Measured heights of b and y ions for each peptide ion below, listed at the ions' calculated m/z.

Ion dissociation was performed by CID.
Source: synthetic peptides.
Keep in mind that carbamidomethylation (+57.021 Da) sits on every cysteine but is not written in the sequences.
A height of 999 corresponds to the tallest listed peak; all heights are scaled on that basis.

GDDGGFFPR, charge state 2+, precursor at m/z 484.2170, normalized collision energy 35
173.056	70	b2
175.119	20	y1
272.172	360	y2
288.083	270	b3
340.679	20	y6^2
345.104	140	b4
398.193	130	y7^2
402.126	120	b5
419.240	639	y3
455.706	20	y8^2
549.194	110	b6
566.309	260	y4
623.330	360	y5
680.352	999	y6
696.262	90	b7
793.315	20	b8
795.378	300	y7

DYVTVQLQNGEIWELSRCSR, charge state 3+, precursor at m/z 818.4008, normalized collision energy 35
279.098	70	b2
333.161	20	y5^2
378.166	80	b3
389.703	20	y6^2
479.214	50	b4
547.264	10	y8^2
578.283	70	y4
603.806	20	y9^2
665.315	20	y5
668.327	40	y10^2
696.838	160	y11^2
706.341	90	b6
753.860	270	y12^2
778.399	40	y6
874.431	310	y14^2
907.441	10	y7
938.460	999	y15^2
947.483	30	b8
987.994	330	y16^2
1038.518	649	y17^2
1061.526	20	b9
1088.052	40	y18^2
1093.521	20	y8
1096.526	20	b18^2
1118.548	20	b10
1140.042	20	b19^2

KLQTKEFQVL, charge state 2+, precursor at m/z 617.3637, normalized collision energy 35
242.186	191	b2
300.197	34	b5^2
359.229	67	y3
364.719	22	b6^2
370.245	34	b3
432.745	56	y7^2
438.253	45	b7^2
471.293	90	b4
496.774	236	y8^2
502.282	135	b8^2
506.297	34	y4
551.816	382	b9^2
553.316	225	y9^2
599.388	999	b5
635.340	34	y5
728.430	22	b6
763.435	247	y6
864.483	22	y7
875.499	79	b7
992.541	730	y8
1105.625	146	y9

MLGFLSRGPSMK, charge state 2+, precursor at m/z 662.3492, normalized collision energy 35
245.132	140	b2
278.153	60	y2
302.153	160	b3
365.185	20	y3
403.223	40	b7^2
431.734	30	b8^2
438.242	40	y8^2
449.222	90	b4
462.238	70	y4
511.776	150	y9^2
519.260	190	y5
523.776	20	b10^2
540.287	999	y10^2
562.306	50	b5
589.296	30	b11^2
596.829	470	y11^2
649.338	20	b6
675.361	120	y6
762.393	559	y7
805.439	220	b7
862.460	100	b8
875.477	579	y8
959.513	20	b9
1022.545	80	y9
1046.545	160	b10
1079.567	569	y10
1177.586	270	b11
1192.651	40	y11

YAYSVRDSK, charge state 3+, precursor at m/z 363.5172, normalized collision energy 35
147.113	20	y1
234.145	410	y2
235.108	340	b2
346.190	100	y6^2
349.172	20	y3
398.171	20	b3
427.722	999	y7^2
428.203	929	b7^2
463.241	769	y8^2
471.719	10	b8^2

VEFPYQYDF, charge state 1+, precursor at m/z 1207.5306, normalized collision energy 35
572.235	40	y4
636.303	30	b5
735.298	20	y5
764.361	270	b6
832.351	999	y6
927.425	480	b7
979.420	899	y7
1042.452	250	b8

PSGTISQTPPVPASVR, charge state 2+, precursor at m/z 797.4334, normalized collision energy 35
343.161	30	b4
361.219	20	y3
411.745	20	y8^2
432.257	10	y4
456.245	50	b5
526.298	10	y10^2
529.309	549	y5
543.277	30	b6
626.356	10	y12^2
671.336	60	b7
705.391	20	y14^2
725.430	50	y7
748.907	20	y15^2
772.384	250	b8
822.483	999	y8
869.436	20	b9
923.531	260	y9
1051.589	80	y10
1065.557	260	b11
1138.621	220	y11
1233.647	20	b13
1251.706	40	y12
1352.753	10	y13
1419.748	20	b15